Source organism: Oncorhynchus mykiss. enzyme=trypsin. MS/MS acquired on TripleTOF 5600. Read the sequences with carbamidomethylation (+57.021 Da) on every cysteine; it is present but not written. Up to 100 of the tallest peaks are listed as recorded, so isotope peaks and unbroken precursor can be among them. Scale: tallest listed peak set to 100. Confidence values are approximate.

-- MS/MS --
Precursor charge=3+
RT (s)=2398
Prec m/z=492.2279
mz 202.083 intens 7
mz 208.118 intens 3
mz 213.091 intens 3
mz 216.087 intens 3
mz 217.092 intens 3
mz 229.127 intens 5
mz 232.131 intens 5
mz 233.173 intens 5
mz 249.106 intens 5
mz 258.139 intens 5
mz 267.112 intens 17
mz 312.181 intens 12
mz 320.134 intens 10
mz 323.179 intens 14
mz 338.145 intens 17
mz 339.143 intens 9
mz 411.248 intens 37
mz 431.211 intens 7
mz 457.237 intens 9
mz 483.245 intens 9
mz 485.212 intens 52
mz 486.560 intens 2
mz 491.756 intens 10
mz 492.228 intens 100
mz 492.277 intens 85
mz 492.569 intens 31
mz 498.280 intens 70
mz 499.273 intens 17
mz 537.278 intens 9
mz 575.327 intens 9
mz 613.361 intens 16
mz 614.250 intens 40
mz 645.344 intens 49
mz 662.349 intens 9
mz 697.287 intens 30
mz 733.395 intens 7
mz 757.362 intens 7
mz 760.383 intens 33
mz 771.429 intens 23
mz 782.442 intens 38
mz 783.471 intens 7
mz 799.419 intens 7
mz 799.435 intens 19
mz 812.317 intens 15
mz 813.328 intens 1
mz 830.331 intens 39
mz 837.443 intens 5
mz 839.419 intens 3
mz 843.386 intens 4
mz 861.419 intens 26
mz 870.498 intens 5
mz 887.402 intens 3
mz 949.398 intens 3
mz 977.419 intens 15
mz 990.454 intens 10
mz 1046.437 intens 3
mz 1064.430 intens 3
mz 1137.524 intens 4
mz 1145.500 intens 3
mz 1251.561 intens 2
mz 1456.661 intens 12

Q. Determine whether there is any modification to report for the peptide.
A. No.

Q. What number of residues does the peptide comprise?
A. Residues: 12.

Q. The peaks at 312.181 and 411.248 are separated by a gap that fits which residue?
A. The step is 99.067; valine (V) has residue mass 99.068 and matches it.

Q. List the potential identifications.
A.
  HEAFETDFSVHR - 99%

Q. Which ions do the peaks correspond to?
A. 267.112 b2, 312.181 y2, 320.134 b3-H2O, 323.179 y5 2+, 338.145 b3, 411.248 y3, 431.211 y7 2+, 485.212 b4, 486.560 p-NH3 3+, 492.228 p 3+, 498.280 y4, 614.250 b5, 645.344 y5, 697.287 b6-H2O, 760.383 y6, 812.317 b7-H2O, 830.331 b7, 861.419 y7, 949.398 a8, 977.419 b8, 990.454 y8, 1046.437 b9-H2O, 1064.430 b9, 1137.524 y9, 1145.500 b10-H2O

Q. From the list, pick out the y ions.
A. y2, y3, y4, y5, y6, y7, y8 and y9.

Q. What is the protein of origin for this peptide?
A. Spectrin alpha, non-erythrocytic 1 (LOC110523261, A0A8C7WIL5), residues 1908 to 1919 (shared; other genes: 1).

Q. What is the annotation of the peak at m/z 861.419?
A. m/z 861.419 corresponds to y7, i.e. the last 7 residues (TDFSVHR), charge 1+.

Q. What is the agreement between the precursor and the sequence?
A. Expected m/z 492.2285; deviation -1.2 ppm.